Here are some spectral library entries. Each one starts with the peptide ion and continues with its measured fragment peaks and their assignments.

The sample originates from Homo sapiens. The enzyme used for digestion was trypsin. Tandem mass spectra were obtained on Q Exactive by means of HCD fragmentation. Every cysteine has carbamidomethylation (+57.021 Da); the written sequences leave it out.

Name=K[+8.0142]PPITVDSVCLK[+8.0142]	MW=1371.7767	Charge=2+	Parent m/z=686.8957
        mz      Abund assignment
   101.071          9
   102.055         11
   110.071         24
   116.071          5
   119.106          7
   120.081         20
   126.055          6
   129.102         24
   130.086          7
   133.043         18 imm(C(cam))
   136.076         21
   137.103         21
   137.116        100    y1-H2O+
   141.065          6
   141.102          3
   143.118         12
   147.113          9
   155.081          3
   155.127         40        y1+
   157.133         33
   166.086          7
   169.097          3
   171.113         12
   172.156         17
   173.128         10
   175.119          5
   178.053          9
   183.149         23
   185.128         36
   186.087         16
   187.146          8
   195.112          6
   197.128          6
   201.123          7
   211.144         12
   212.102          3
   213.087          6
   215.138          8
   216.097          3
   216.161         11
   234.169         26        b2+
   240.097          5
   240.134          7
   242.149          5
   246.126          6
   249.160          5
   251.149          6
   257.125          7
   268.210         16        y2+
   274.122          9
   282.180          3
   284.198         12
   285.197          6
   286.120          3
   294.179         10 int. PIT-H2O
   302.194          9
   308.197         10   int. PPI
   312.190          8   int. PIT
   313.211          3    b3-H2O+
   314.195          6    b3-NH3+
   356.236          3
   373.190          5   int. VCL
   385.189          6
   409.241          3  int. PPIT
   428.241         20        y3+
   456.289          3
   526.288          6 int. PITVD
   570.315         18      y10++
   614.341         17        y5+
   618.336          6
   618.839         89      y11++
   623.336          9 int. PPITVD
   631.354          5
   677.886          9 precursor-H2O++
   694.375          3
   729.367         12        y6+
   793.385          5
   800.441          3
   809.435          7
   828.427         10        y7+
   878.455          5
   883.917          3
   885.456          5
   886.478          8
   887.471          6
   929.479         28        y8+
   945.548          3        b9+
   997.496          3
  1014.556          6
  1015.517          3
  1016.521          5
  1042.570         10        y9+
  1043.556          5
  1086.550          5
  1087.559         15   b10-H2O+
  1088.548          5   b10-NH3+
  1105.567          3       b10+
  1139.620         55       y10+
  1186.626          3
  1236.651          8
Confidence in the match: 99%

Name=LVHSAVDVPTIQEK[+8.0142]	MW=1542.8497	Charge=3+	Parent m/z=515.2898
        mz      Abund assignment
   101.071         25     imm(Q)
   102.055         15     imm(E)
   110.072         89     imm(H)
   116.071         28
   120.073          5
   120.081         73
   129.066          6
   129.102         20
   130.086          5
   136.076         25
   137.104         33
   137.116         46    y1-H2O+
   141.065          6
   143.118         62
   147.112          6
   155.127         50        y1+
   159.077         14
   159.091         30
   159.112         51
   162.091          5
   169.133          5
   171.112         24
   175.118          6
   181.097         19
   183.112          7
   183.149          4
   185.127         19
   185.164          6        a2+
   187.108         22
   187.144          7
   189.123         12
   197.128         16
   199.107         26
   199.180         25
   201.123         17
   211.107         15
   213.085          6
   215.139         14
   225.098         25
   229.117          6
   233.129         22
   237.133          5
   240.097          6
   240.134         16
   242.150          7
   247.107         13
   258.109         15
   260.113          5
   261.124          5
   266.160         20    y2-H2O+
   268.129         12
   272.160         11
   284.169         18        y2+
   286.139         51   int. AVD
   290.184         12
   294.181         14
   300.155          6
   332.206         14    b3-H2O+
   341.207         13
   350.218         56        b3+
   362.208         43       y6++
   371.229         16
   373.172          5  int. SAVD
   394.217         25    y3-H2O+
   395.200         40    y3-NH3+
   400.219         12
   412.224         20        y3+
   422.135          6
   437.252         26        b4+
   440.250         19  int. PTIQ
   473.745          5
   479.305         14
   490.277         25    b5-H2O+
   492.216          5
   508.285         19        b5+
   509.296          6
   510.228         45
   525.310         34        y4+
   569.288         16 int. PTIQE
   589.338         10    b6-H2O+
   605.292         13
   607.358         23        b6+
   608.353         13    y5-H2O+
   609.297         12
   618.318         12
   626.358         57        y5+
   636.342         24
   672.377          5
   678.826         32
   704.368         13    b7-H2O+
   705.391         13    y6-H2O+
   720.386          5
   722.382         76        b7+
   723.405        100        y6+
   731.398         18
   768.416          5
   801.383         18
   802.373         13
   821.446          4        b8+
   860.443         11
Confidence in the match: 99%

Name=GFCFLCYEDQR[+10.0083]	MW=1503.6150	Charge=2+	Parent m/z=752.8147
        mz      Abund assignment
   110.072          6
   116.016          5
   120.080         53     imm(F)
   129.102         22
   130.064          6
   130.086         15
   131.080          5
   133.043         81 imm(C(cam))
   136.075         79     imm(Y)
   141.102          9
   147.112         19
   159.076         17
   159.091         26
   169.097          5
   175.119          7
   177.102         31        a2+
   185.127         23        y1+
   199.180          5
   201.123          8
   205.096         15        b2+
   211.107          5
   212.102          5
   217.081          5
   228.134          6
   229.118          6
   233.092          7
   243.133          5
   251.102          8
   274.119         22    int. LC
   279.097         18
   280.111         40 int. FC-CO
   308.106         23    int. FC
   312.185          6
   313.185        100        y2+
   333.191          7
   348.116          9
   365.127         44        b3+
   385.174          6
   393.983          6
   404.219          6
   421.191         15   int. CFL
   428.219          6
   557.252          9        y4+
   633.287          7
   669.277          6
   687.864          7
   720.310         26        y5+
   720.432          7
   720.886         24
   880.343         49        y6+
   963.562          7
   993.420         55        y7+
  1140.500         30        y8+
Confidence in the match: 99%

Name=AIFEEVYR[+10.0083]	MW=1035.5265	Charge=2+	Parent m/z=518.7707
        mz      Abund assignment
   102.055          6     imm(E)
   103.055          6
   108.118          3
   110.072          5
   120.081        100     imm(F)
   120.095          3
   122.084          2
   122.097          1
   129.102          6
   130.050          1
   136.076         11     imm(Y)
   136.112          1
   137.116         38
   145.061          1
   147.113          3
   157.133         94        a2+
   158.091          2
   159.076          2
   167.104          8
   173.092          1
   175.118          7
   177.103          2
   183.113          2
   185.128         45        b2+
   186.091          4
   187.144          3
   199.180          3
   201.087          1
   201.124          3 int. EV-CO
   203.179          4
   204.182          4
   205.179          1
   209.090          4
   215.138          1
   218.150          3
   222.205          1
   227.175          2
   229.118          1    int. EV
   232.193          2
   233.164          3
   234.135          3
   235.118          5
   235.144          2
   242.149          3
   249.123         20 int. FE-CO
   250.201          1
   259.092          3    int. EE
   271.177          3
   277.118         17    int. FE
   278.677          1
   288.202          7
   299.062          4
   312.156          3
   314.172          4
   330.166         12
   332.136          6
   332.196         14        b3+
   345.271          3
   348.190         10        y2+
   358.162          2   int. EEV
   381.212          3
   406.161         12   int. FEE
   429.236          1
   431.201          1
   441.196          3
   447.259         16        y3+
   449.215          3
   474.266          2
   492.246          1
   504.280          6
   505.226          1  int. FEEV
   558.288          5    y4-H2O+
   560.241          4
   561.298         10
   562.285          8
   575.300          3
   576.300         41        y4+
   578.252          6
   581.292          4
   652.327          3
   674.361          1
   675.367         15
   677.317          1
   687.329          8    y5-H2O+
   704.340          3
   705.343         33        y5+
   708.364          4
   744.310          2
   756.386          8
   765.387          3
   770.439          2
   787.447          3
   788.452         35
   834.384          3
   851.411          5
   852.411         81        b7+
   862.394          1
   880.409          2
   901.536         19
   912.514          1
Confidence in the match: 99%

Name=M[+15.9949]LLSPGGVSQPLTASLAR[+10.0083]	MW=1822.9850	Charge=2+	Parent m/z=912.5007
        mz      Abund assignment
   120.081          6
   136.075          7
   141.621          6
   155.081         11    int. PG
   169.133         27
   173.128         10 int. LS-CO
   175.119          8
   185.127          8        y1+
   197.129         12  b2-CH4SO+
   201.123         12    int. LS
   233.131         70        a2+
   234.131          8
   261.126         67        b2+
   282.181          8
   283.178          8
   286.103          7
   286.137         12
   310.211         11  b3-CH4SO+
   311.171         10  int. PGGV
   357.176          8
   374.210         68        b3+
   398.202          7 int. PGGVS
   461.243         20        b4+
   471.256         21
   526.260          7 int. PGGVSQ
   527.320          9        y5+
   628.359         19        y6+
   677.356         32
   682.381         10      y14++
   688.348         23
   744.887         17
   814.391          9
   838.505         46        y8+
   839.497         22
   967.005          8
  1025.485         15
  1053.582         34       y10+
  1163.115          8
  1266.681          8       y13+
  1353.698         21
  1363.747        100       y14+
  1365.732         26
  1450.794         38       y15+
  1451.761         31
  1564.878          9
Confidence in the match: 99%